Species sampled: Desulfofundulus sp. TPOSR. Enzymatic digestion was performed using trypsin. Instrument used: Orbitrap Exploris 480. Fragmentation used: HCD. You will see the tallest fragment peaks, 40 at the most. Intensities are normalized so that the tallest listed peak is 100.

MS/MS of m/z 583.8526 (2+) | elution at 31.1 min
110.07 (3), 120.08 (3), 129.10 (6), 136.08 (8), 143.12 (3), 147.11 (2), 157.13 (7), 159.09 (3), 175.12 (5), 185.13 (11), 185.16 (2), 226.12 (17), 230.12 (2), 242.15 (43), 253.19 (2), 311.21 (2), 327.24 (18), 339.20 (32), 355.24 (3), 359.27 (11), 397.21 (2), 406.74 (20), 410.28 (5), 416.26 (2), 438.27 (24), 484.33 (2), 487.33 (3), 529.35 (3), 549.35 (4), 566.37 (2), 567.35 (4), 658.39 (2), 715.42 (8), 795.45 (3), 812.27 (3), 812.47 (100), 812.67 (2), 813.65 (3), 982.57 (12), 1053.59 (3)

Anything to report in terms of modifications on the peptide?
The answer is no.

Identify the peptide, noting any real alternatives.
  LAGLPGEILQR (secure, 99%)

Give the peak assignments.
a2+ = 157.13 | y1+ = 175.12 | b2+ = 185.13 | b3+ = 242.15 | a4+ = 327.24 | int AGLP = 339.20 | b4+ = 355.24 | y7++ = 406.74 | y3+ = 416.26 | y4+ = 529.35 | y5+ = 658.39 | y6+ = 715.42 | y7-NH3+ = 795.45 | y7+ = 812.47 | y9+ = 982.57

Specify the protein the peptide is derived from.
DNA mismatch repair protein MutS (mutS, A0A1M6BMV7, Desulfofundulus thermosubterraneus), residues 779 to 789.

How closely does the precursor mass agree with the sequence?
Calculation gives m/z 583.8482, hence an error of +7.5 ppm.

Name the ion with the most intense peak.
The peak at m/z 812.47 belongs to y7+, i.e. the last 7 residues (PGEILQR), charge 1+.